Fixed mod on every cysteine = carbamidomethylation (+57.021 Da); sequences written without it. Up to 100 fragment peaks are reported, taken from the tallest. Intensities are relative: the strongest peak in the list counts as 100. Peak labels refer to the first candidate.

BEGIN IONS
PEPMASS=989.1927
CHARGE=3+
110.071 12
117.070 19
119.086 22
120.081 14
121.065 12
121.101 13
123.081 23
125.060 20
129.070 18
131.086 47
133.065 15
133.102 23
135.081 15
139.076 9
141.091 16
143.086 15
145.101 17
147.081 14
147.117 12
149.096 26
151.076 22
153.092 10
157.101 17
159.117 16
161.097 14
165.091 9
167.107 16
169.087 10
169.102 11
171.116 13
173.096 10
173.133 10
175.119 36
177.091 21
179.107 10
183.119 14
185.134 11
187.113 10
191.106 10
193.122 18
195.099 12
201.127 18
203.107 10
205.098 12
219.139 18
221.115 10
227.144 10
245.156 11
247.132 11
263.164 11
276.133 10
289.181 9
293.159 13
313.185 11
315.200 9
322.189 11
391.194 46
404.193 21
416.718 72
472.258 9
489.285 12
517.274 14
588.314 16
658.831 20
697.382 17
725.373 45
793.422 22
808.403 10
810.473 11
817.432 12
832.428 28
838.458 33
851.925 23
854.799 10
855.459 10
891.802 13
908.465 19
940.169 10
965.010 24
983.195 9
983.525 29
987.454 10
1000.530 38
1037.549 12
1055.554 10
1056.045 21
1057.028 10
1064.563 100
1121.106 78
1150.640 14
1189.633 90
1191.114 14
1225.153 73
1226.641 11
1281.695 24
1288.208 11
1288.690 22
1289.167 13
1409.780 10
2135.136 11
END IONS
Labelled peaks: 175.12 (y1) | 391.19 (y3) | 832.43 (y7) | 416.72 (y7²⁺) | 658.83 (y12²⁺) | 808.40 (y15²⁺) | 851.93 (y16²⁺) | 908.47 (y17²⁺) | 965.01 (y18²⁺) | 1000.53 (y19²⁺) | 1064.56 (y20²⁺) | 1121.11 (y21²⁺) | 1189.63 (y22²⁺) | 1225.15 (y23²⁺) | 1281.70 (y24²⁺) | 940.17 (y27³⁺) | 205.10 (b2) | 276.13 (b3) | 404.19 (b4) | 517.27 (b5) | 588.31 (b6) | 725.37 (b7) | 838.46 (b8) | 1037.55 (b10) | 1150.64 (b11) | 1288.21 (b25²⁺) | 987.45 (y9-NH3) | 1055.55 (y20-H2O²⁺) | 1056.05 (y20-NH3²⁺) | 489.29 (a5) | 697.38 (a7) | 983.20 (p-H2O³⁺) | 983.53 (p-NH3³⁺) | 313.19 (int. AQL) | 322.19 (int. LAH) | 110.07 (immonium H) | 120.08 (immonium F)
Proposed peptide: FGAQLAHIQALISGIEAQLGDVRADSER
Confidence: 0.99
Lower-ranked matches: n/a
Modified residues: none
Chemical formula: C128H209N39O42
Monoisotopic mass: 2964.5417 Da
Mass error: +4.9 ppm
Intensity explained: 53%
Bonds covered: 17 of 27
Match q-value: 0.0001
Protein match: Keratin, type I cytoskeletal 19 (KRT19, P08727)

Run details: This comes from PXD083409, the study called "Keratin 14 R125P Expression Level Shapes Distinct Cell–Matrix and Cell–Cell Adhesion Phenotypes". The sample was taken from Homo sapiens. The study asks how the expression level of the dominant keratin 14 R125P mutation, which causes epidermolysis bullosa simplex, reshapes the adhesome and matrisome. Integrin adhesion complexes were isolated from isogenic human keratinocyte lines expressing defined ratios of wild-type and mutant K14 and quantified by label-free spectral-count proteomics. Sample details: material: integrin adhesion complexes from keratinocytes; time: 72 h culture; extract: DTBP-crosslinked integrin adhesion complex isolation, in-gel trypsin digestion. Digestion of the proteins employed trypsin. Instrument = Q Exactive HF.